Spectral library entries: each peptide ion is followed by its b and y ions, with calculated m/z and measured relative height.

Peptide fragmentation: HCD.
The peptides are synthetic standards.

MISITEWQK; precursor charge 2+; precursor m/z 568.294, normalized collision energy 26
* 1004.541	9 "y8"
* 891.457	100 "y7"
* 804.425	9 "y6"
* 691.341	20 "y5"
* 590.293	4 "y4"
* 502.774	2 "y8^2"
* 461.251	5 "y3"
* 446.232	1 "y7^2"
* 445.248	1 "b4"
* 332.164	6 "b3"
* 275.171	2 "y2"
* 245.132	25 "b2"
* 147.113	3 "y1"

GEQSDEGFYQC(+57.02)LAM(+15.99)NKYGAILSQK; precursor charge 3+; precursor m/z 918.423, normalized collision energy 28
* 1339.704	19 "y12"
* 1220.070	24 "y21^2"
* 1176.554	16 "y20^2"
* 1121.631	22 "y10"
* 1119.040	17 "y19^2"
* 1054.519	41 "y18^2"
* 952.474	48 "y16^2"
* 879.493	42 "y8"
* 806.913	17 "y14^2"
* 726.898	22 "y13^2"
* 716.430	45 "y7"
* 670.356	25 "y12^2"
* 646.231	29 "b6"
* 588.372	39 "y5"
* 517.189	16 "b5"
* 475.287	63 "y4"
* 402.162	32 "b4"
* 362.203	89 "y3"
* 315.130	77 "b3"
* 275.171	22 "y2"
* 187.071	100 "b2"
* 147.113	35 "y1"

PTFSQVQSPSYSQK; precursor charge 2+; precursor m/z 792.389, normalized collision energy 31
* 1486.717	9 "y13"
* 1385.670	27 "y12"
* 1238.601	47 "y11"
* 1222.574	4 "b11"
* 1151.569	19 "y10"
* 1059.510	2 "b10"
* 1023.511	70 "y9"
* 924.442	62 "y8"
* 875.426	10 "b8"
* 796.384	93 "y7"
* 788.394	16 "b7"
* 743.862	2 "y13^2"
* 709.352	100 "y6"
* 693.338	4 "y12^2"
* 660.335	34 "b6"
* 612.299	8 "y5"
* 561.267	34 "b5"
* 525.267	19 "y4"
* 512.259	2 "y9^2"
* 433.208	20 "b4"
* 362.203	35 "y3"
* 346.176	19 "b3"
* 275.171	10 "y2"
* 199.108	45 "b2"
* 147.113	13 "y1"

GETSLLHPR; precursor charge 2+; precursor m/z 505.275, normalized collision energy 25
* 835.431	1 "b8"
* 823.478	53 "y7"
* 738.378	45 "b7"
* 722.431	55 "y6"
* 635.399	37 "y5"
* 601.319	12 "b6"
* 522.315	90 "y4"
* 488.235	18 "b5"
* 476.764	6 "y8^2"
* 412.243	100 "y7^2"
* 409.231	84 "y3"
* 375.151	7 "b4"
* 361.719	21 "y6^2"
* 318.203	4 "y5^2"
* 288.119	18 "b3"
* 272.172	90 "y2"
* 187.071	36 "b2"
* 175.119	5 "y1"

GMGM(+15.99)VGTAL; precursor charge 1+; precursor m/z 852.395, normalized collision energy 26
* 795.374	3 "y8"
* 721.301	77 "b8"
* 664.333	21 "y7"
* 650.264	43 "b7"
* 607.312	8 "y6"
* 549.216	31 "b6"
* 492.194	100 "b5"
* 460.277	49 "y5"
* 393.126	58 "b4"
* 361.208	3 "y4"
* 304.187	2 "y3"
* 246.091	11 "b3"
* 203.139	3 "y2"
* 189.069	1 "b2"

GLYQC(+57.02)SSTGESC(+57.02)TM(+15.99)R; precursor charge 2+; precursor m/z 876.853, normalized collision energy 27
* 1419.530	17 "y12"
* 1291.471	100 "y11"
* 1131.441	72 "y10"
* 1044.408	46 "y9"
* 957.376	44 "y8"
* 856.329	65 "y7"
* 799.307	11 "y6"
* 791.800	55 "y13^2"
* 710.268	32 "y12^2"
* 670.265	42 "y5"
* 622.265	14 "b5"
* 583.233	14 "y4"
* 334.176	29 "b3"

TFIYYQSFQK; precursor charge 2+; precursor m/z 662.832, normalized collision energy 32
* 1223.609	1 "y9"
* 1076.541	29 "y8"
* 963.457	50 "y7"
* 800.394	38 "y6"
* 688.334	1 "b5"
* 637.330	14 "y5"
* 509.272	25 "y4"
* 482.232	1 "y7^2"
* 422.240	12 "y3"
* 400.701	1 "y6^2"
* 362.207	14 "b3"
* 319.169	1 "y5^2"
* 275.171	8 "y2"
* 249.123	100 "b2"
* 147.113	5 "y1"

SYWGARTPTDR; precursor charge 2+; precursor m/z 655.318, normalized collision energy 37
* 1135.517	31 "b10"
* 1059.533	1 "y9"
* 1020.490	4 "b9"
* 873.454	1 "y8"
* 822.389	4 "b7"
* 721.342	8 "b6"
* 611.802	3 "y10^2"
* 589.294	15 "y5"
* 565.241	3 "b5"
* 530.270	8 "y9^2"
* 494.203	6 "b4"
* 488.246	22 "y4"
* 437.230	2 "y8^2"
* 437.182	4 "b3"
* 408.720	2 "y7^2"
* 391.194	1 "y3"
* 373.201	2 "y6^2"
* 290.146	4 "y2"
* 251.103	12 "b2"
* 175.119	100 "y1"

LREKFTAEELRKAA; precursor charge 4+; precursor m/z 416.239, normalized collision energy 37
* 988.542	6 "y9"
* 975.526	3 "b8"
* 887.495	28 "y8"
* 816.457	64 "y7"
* 775.446	3 "b6"
* 751.428	2 "b12^2"
* 687.415	48 "y6"
* 674.398	9 "b5"
* 568.309	1 "y10^2"
* 558.372	44 "y5"
* 552.788	1 "b9^2"
* 527.330	100 "b4"
* 524.967	2 "b13^3"
* 501.288	3 "b12^3"
* 494.775	19 "y9^2"
* 488.267	2 "b8^2"
* 458.589	3 "b11^3"
* 445.288	20 "y4"
* 444.251	32 "y8^2"
* 423.745	4 "b7^2"
* 408.732	22 "y7^2"
* 399.235	28 "b3"
* 388.227	7 "b6^2"
* 344.211	8 "y6^2"
* 337.703	35 "b5^2"
* 289.187	11 "y3"
* 279.690	20 "y5^2"
* 270.192	37 "b2"
* 264.169	4 "b4^2"
* 161.092	12 "y2"
* 145.097	68 "y3^2"

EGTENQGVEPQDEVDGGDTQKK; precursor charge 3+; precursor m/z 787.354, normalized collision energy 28
* 1545.703	2 "y14"
* 1416.660	8 "y13"
* 1413.576	1 "b13"
* 1319.607	1 "y12"
* 1191.549	7 "y11"
* 1169.507	1 "b11"
* 1116.007	1 "y21^2"
* 1087.496	1 "y20^2"
* 1076.522	4 "y10"
* 1036.972	5 "y19^2"
* 972.451	18 "y18^2"
* 947.479	8 "y9"
* 944.396	7 "b9"
* 915.429	11 "y17^2"
* 851.400	65 "y16^2"
* 848.411	25 "y8"
* 822.889	10 "y15^2"
* 815.353	4 "b8"
* 773.355	36 "y14^2"
* 733.384	17 "y7"
* 716.285	2 "b7"
* 708.834	100 "y13^2"
* 676.362	2 "y6"
* 660.307	2 "y12^2"
* 659.263	5 "b6"
* 619.341	1 "y5"
* 596.278	5 "y11^2"
* 538.765	4 "y10^2"
* 531.205	7 "b5"
* 504.314	7 "y4"
* 474.243	6 "y9^2"
* 424.709	7 "y8^2"
* 417.162	5 "b4"
* 403.266	1 "y3"
* 367.196	8 "y7^2"
* 338.685	1 "y6^2"
* 288.119	5 "b3"
* 275.208	3 "y2"
* 252.661	1 "y4^2"
* 187.071	4 "b2"
* 147.113	3 "y1"

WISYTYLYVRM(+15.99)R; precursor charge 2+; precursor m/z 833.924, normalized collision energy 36
* 1345.694	14 "b10"
* 1117.582	4 "y8"
* 853.471	6 "y6"
* 814.377	4 "b6"
* 740.387	5 "y5"
* 684.342	5 "y10^2"
* 550.266	4 "b4"
* 387.203	53 "b3"
* 322.154	7 "y2"
* 300.171	100 "b2"
* 175.119	68 "y1"

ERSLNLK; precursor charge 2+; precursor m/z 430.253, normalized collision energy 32
* 713.394	21 "b6"
* 600.310	100 "b5"
* 486.267	14 "b4"
* 373.183	4 "b3"
* 365.732	12 "y6^2"
* 300.659	4 "b5^2"
* 286.151	4 "b2"
* 260.197	12 "y2"
* 244.166	3 "y4^2"
* 147.113	70 "y1"